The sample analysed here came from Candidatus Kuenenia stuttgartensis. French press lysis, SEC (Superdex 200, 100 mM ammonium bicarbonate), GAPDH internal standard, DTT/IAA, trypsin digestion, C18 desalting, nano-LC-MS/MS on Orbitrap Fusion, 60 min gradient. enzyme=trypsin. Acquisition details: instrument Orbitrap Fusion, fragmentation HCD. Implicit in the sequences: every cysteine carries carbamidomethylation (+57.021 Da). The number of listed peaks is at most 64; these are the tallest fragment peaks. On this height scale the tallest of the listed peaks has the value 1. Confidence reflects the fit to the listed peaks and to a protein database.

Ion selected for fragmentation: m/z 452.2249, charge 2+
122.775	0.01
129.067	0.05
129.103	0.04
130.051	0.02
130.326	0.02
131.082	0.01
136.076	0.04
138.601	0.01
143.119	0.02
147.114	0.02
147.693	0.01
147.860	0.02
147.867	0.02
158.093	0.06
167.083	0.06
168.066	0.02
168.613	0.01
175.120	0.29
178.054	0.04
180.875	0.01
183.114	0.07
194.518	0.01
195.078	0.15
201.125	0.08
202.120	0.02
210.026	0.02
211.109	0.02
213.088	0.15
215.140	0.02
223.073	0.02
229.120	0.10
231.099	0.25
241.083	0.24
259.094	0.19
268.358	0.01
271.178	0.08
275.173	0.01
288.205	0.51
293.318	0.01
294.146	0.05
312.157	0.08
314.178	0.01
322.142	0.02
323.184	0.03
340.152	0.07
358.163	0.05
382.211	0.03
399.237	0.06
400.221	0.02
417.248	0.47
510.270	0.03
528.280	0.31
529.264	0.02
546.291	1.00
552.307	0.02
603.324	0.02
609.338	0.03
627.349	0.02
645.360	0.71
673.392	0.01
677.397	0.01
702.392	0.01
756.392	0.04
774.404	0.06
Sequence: EEVEELR 0.99
Modifications: none
Calculated mass: 902.4345 Da
Mass error: +0.8 ppm
Share of listed intensity explained: 79%
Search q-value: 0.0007
Protein: Small ribosomal subunit protein uS5 (rpsE, Q1Q159)
Protein's organism: Kuenenia stuttgartiensis
Peak labels:
y1-NH3 158.093
y1 175.120
int(EV-CO) 201.125
int(EV-H2O) 211.109
int(EV) 229.120
a2 231.099
b2-H2O 241.083
b2 259.094
y2-NH3 271.178
y2 288.205
y5-H2O^2+ 314.178
y5^2+ 323.184
b3-H2O 340.152
b3 358.163
y3-H2O 399.237
y3-NH3 400.221
y3 417.248
y4-H2O 528.280
y4-NH3 529.264
y4 546.291
y5-H2O 627.349
y5 645.360
y6-H2O 756.392
y6 774.404